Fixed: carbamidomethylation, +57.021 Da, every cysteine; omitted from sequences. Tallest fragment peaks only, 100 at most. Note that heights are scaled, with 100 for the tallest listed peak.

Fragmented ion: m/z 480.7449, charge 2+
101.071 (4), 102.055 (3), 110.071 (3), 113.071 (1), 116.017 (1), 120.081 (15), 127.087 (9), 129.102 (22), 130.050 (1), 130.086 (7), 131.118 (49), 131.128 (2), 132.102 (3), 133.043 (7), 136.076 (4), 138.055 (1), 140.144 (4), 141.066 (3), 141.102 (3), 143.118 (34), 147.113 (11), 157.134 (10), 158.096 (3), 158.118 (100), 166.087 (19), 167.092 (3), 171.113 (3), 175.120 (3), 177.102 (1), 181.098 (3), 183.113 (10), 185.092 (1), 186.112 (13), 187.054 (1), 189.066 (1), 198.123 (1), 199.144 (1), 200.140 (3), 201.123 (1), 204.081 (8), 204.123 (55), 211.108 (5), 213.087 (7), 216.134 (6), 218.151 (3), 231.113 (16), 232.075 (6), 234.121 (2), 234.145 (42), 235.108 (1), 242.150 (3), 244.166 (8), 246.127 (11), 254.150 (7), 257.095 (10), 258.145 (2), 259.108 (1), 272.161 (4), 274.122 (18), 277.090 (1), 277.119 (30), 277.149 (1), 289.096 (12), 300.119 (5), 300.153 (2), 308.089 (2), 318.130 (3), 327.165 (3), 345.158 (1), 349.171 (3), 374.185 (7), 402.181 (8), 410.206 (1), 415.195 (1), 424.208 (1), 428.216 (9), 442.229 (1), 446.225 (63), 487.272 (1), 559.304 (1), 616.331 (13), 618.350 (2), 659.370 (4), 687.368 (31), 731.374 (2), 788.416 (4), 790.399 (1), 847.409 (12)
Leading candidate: LCAGIPDSK, 99%
Mods: only the fixed ones
Theoretical neutral mass: 959.4746 Da
Error: +0.7 ppm
Intensity explained: 35%
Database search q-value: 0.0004
Protein: Kallikrein-7 (KLK7, P49862)
Protein positions: 189-197
Protein's organism: Homo sapiens
Precursor neutral mass: 959.475 Da
Stretches of unproven order: L1-C2
Fragment ions:
- y1, 147.113
- y2, 234.145
- y3, 349.171
- y4, 446.225
- y5, 559.304
- y6, 616.331
- y7, 687.368
- b2, 274.122
- b3, 345.158
- b4, 402.181
- y1-H2O, 129.102
- y1-NH3, 130.086
- y2-H2O, 216.134
- y4-H2O, 428.216
- y6-NH3²⁺, 300.153
- y8-H2O²⁺, 415.195
- a2, 246.127
- a4, 374.185
- internal AGI, 242.150
- internal CAG, 289.096
- internal PDS, 300.119
- immonium C(cam), 133.043

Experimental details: Organism of origin: Homo sapiens. Recorded for this sample: material: skin stratum corneum (tape strip); clinical group: actinic keratosis lesion. Digestion enzyme: trypsin. Data were collected with HCD fragmentation on Q Exactive.